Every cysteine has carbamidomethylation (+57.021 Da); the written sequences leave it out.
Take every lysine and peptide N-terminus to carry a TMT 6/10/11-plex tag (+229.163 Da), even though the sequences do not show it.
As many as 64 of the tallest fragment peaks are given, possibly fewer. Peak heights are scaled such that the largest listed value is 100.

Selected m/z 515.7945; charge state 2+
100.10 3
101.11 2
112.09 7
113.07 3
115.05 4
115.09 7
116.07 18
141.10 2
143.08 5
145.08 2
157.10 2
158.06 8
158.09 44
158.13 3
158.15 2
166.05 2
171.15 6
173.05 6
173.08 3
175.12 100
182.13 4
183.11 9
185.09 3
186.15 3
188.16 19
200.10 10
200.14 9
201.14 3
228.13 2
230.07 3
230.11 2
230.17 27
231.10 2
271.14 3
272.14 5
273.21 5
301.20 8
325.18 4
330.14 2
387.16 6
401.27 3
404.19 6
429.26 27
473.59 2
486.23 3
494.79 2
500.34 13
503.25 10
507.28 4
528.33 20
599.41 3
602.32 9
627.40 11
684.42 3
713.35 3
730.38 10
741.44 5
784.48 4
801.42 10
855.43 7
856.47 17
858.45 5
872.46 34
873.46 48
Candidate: AQVVGGDR, probability 99%
Modified residues: only the fixed ones
Chemical formula: C40[13C]4H76N13[15N]O14
Calculated mass: 1029.5770 Da
Mass error: -2.5 ppm
Backbone bonds with an ion: 7 of 7
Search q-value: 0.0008
Protein match: PDZ domain-containing protein (HaLaN_10767, A0A699Z5Q6)
Position in protein: 85-92
Neutral mass: 1029.574 Da
Order not fixed by the main ion series: none
Fragment matches:
y1+	175.12
y4+	404.19
y5+	503.25
y6+	602.32
y7+	730.38
b1+	301.20
b2+	429.26
b3+	528.33
b4+	627.40
b5+	684.42
b6+	741.44
b7+	856.47
y1-NH3+	158.09
y3-NH3+	330.14
y4-NH3+	387.16
y5-NH3+	486.23
y7-NH3+	713.35
a1+	273.21
a2+	401.27
a3+	500.34
a4+	599.41
p-NH3++	507.28
internal-GG	115.05
internal-VG	157.10
internal-GD	173.05
internal-QV-CO	200.14
internal-QV	228.13
internal-GGD	230.07
Imm-R-NH3	112.09
whole tag	230.17

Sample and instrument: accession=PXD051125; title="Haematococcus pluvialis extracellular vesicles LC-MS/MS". Conditions of this sample: organism: Haematococcus pluvialis; material: extracellular vesicles from culture medium; treatment: high light (350 µmol/m2/s) and sodium acetate (45 mM) stress; extract: exosome protein extraction kit, tryptic peptides; method: TMT labelling, HPLC fractionation, LC-MS/MS. The digesting enzyme was trypsin.